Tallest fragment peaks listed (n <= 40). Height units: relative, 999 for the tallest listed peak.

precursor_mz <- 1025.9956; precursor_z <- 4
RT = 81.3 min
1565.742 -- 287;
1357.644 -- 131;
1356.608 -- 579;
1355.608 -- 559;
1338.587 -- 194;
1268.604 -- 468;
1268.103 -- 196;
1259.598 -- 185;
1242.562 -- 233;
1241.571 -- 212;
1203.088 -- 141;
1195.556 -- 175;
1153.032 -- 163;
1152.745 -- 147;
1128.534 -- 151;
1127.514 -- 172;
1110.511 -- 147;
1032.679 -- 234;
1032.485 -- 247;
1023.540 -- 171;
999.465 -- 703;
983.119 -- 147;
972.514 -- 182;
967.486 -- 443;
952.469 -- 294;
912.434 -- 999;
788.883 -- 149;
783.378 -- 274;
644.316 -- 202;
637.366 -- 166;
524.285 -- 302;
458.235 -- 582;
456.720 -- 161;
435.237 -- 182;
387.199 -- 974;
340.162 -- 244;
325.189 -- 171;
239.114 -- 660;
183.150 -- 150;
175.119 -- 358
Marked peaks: 175.119 (y_1 +R), 387.199 (y_3 +PD), 458.235 (y_4 +A), 644.316 (y_5 +W), 912.434 (y_8 +PGN), 456.720 (y_8²⁺), 999.465 (y_9 +S), 1127.514 (y_10 +Q), 1241.571 (y_11 +N), 1355.608 (y_12 +N), 1565.742 (y_14 +PI), 783.378 (y_14²⁺), 239.114 (b_2 +TH), 340.162 (b_3 +T), 524.285 (b_5 +IA), 637.366 (b_6 +I), 967.486 (b_18²⁺), 1268.604 (b_24²⁺), 1338.587 (y_12-NH3), 435.237 (b_4-H2O), 1259.598 (b_24-H2O²⁺), 325.189 (NPI internal), 1356.608 (y_12 13C)
What it could be: {"THTIAINNAN[Deamidated]TFQHQLGALGC[Carbamidomethyl]SANPINNQSPGNWAPDR": "very low, 20%", "THTIAINN[Deamidated]ANTFQHQLGALGC[Carbamidomethyl]SANPINNQSPGNWAPDR": "very low, 15%", "THTIAIN[Deamidated]NANTFQHQLGALGC[Carbamidomethyl]SANPINNQSPGNWAPDR": "very low, 15%", "THTIAINNANTFQHQLGALGC[Carbamidomethyl]SANPINNQSPGNWAPDR selected as M+1": "very low, 10%"}
Observed mass: 4099.953 Da

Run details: The protease used was trypsin. Instrument = LTQ Orbitrap Velos.